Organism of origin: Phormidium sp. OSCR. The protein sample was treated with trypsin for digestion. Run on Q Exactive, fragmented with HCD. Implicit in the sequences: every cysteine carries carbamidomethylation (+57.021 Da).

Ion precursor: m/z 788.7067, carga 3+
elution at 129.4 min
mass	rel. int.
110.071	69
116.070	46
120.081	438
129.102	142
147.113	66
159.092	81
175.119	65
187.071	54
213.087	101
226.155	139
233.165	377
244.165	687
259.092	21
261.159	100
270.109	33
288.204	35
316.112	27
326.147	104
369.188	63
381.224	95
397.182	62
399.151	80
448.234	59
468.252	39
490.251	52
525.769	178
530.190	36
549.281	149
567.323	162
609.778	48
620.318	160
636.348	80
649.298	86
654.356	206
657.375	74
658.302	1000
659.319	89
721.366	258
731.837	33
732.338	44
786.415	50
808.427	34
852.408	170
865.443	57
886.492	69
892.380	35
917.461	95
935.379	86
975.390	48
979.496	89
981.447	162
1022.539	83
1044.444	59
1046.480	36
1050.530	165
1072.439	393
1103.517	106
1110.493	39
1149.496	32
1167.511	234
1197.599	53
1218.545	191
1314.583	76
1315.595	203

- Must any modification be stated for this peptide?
  None to report.

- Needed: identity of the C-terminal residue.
  Arginine [R].

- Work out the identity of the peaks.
  120.081 F immonium, 175.119 y1, 288.204 y2, 316.112 internal GEE, 326.147 internal PGGN, 369.188 b3, 397.182 internal PGGNA, 448.234 y3, 468.252 b4, 490.251 b10^2, 525.769 b11^2, 549.281 y4, 567.323 b5, 620.318 y5, 636.348 b6-18, 654.356 b6, 721.366 y6, 808.427 b8, 852.408 y7, 979.496 b10, 981.447 y8, 1022.539 a11, 1050.530 b11, 1110.493 y9, 1149.496 y10-18, 1167.511 y10, 1197.599 b12, 1314.583 y11

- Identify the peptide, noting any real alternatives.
  RPDVVSPGGNAFGEEMTATCLR
Probability: 99%
Could also be: -

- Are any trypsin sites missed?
  None present.

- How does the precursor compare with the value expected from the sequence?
  Calculation gives m/z 788.7072, hence an error of -0.7 ppm.

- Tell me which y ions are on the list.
  y1, y2, y3, y4, y5, y6, y7, y8, y9, y10 and y11.

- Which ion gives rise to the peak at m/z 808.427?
  Peak at m/z 808.427, assigned b8: the first 8 residues (RPDVVSPG), charge 1+.